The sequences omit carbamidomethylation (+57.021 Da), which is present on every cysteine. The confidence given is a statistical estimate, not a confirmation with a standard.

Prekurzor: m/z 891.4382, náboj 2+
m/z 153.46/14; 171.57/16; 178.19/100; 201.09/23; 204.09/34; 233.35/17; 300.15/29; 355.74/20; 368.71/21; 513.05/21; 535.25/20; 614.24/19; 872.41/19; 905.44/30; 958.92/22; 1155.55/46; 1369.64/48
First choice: AEVIDVSYGMADDLKR
Match confidence: strong, 90%
PTMs: none
Elemental formula: C76H124N20O27S
Monoisotopic mass: 1780.8665 Da
Mass error: -2.6 ppm
Share of listed intensity explained: 35%
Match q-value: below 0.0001
Protein match: Inactive N-acetylated-alpha-linked acidic dipeptidase-like protein 2 (NAALADL2, Q58DX5)
Location: 274-289
Stretches of unproven order: A1-E2, D5-V6, S7-Y8, G9-R16
Matched peaks: [(1369.64, "y12"), (1155.55, "y10"), (905.44, "y8"), (300.15, "b3"), (201.09, "b2")]

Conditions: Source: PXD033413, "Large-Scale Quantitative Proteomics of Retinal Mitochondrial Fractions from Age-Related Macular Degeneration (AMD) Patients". The sample material stems from Homo sapiens. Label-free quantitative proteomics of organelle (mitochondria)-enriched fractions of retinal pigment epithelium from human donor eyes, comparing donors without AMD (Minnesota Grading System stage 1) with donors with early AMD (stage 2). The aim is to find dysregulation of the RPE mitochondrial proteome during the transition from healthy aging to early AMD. Conditions of this sample: material: retinal pigment epithelium, organelle-enriched fraction; clinical group: early AMD (Minnesota Grading System stage 2). Protein digestion was performed with trypsin. Run on Orbitrap Fusion Lumos.